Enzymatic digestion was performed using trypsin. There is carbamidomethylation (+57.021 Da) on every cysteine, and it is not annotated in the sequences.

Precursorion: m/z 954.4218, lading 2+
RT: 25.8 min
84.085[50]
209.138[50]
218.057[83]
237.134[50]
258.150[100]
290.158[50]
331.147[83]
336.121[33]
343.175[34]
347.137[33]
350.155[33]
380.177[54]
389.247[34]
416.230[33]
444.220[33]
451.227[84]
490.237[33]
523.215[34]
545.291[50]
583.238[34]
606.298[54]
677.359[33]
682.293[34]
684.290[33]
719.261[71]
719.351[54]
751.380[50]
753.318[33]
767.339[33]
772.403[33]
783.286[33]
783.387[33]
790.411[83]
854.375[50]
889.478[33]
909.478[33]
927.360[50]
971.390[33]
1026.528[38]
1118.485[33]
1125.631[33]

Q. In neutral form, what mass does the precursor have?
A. 1906.829 Da, found by subtracting 1.00728 from the m/z and multiplying the difference by 2.

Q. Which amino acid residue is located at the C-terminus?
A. It is lysine (K).

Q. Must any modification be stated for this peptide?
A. Yes, modified as follows: oxidation on M1.

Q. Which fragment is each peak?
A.
- y3 +IEK, 389.247
- y5 +CG, 606.298
- y6 +I, 719.351
- y7 +A, 790.411
- y8 +V, 889.478
- y9 +H, 1026.528
- y10 +V, 1125.631
- b3 +M[+15.9949]ST, 336.121
- b7, 783.286
- b10 +VHV, 1118.485
- y2-H2O, 258.150
- y7-H2O, 772.403
- b7-CH4SO, 719.261
- int(ICG), 331.147
- int(DVHV), 451.227

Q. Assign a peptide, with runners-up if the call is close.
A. {"M[+15.9949]STTACDVHVAICGIEK": "almost certain"}

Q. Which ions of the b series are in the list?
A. b3, b7 and b10.